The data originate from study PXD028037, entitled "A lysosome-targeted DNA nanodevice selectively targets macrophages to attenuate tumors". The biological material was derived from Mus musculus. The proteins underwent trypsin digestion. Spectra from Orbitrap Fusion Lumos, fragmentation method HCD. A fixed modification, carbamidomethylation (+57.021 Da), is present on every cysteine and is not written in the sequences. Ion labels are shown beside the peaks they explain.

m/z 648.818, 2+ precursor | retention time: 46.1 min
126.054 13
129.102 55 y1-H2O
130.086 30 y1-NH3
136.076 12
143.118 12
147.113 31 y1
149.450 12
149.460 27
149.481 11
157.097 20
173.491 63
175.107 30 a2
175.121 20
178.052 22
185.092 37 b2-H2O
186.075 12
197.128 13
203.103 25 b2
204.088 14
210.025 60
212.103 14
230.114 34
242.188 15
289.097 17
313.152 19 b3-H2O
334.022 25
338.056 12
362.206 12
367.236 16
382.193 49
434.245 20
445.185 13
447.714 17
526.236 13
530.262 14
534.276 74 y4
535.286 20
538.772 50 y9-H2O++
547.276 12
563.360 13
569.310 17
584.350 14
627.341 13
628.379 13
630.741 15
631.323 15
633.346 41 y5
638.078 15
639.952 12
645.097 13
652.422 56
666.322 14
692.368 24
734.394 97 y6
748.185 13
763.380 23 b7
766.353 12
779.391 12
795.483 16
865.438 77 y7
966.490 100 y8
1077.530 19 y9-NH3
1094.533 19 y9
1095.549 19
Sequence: TTQTMTVCQVK
How sure: 0.99
PTMs: only the fixed ones | Calculated monoisotopic mass: 1295.6214 Da | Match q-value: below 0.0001 | Protein's organism: Mus musculus | Residues whose order the peaks leave open: C8-V10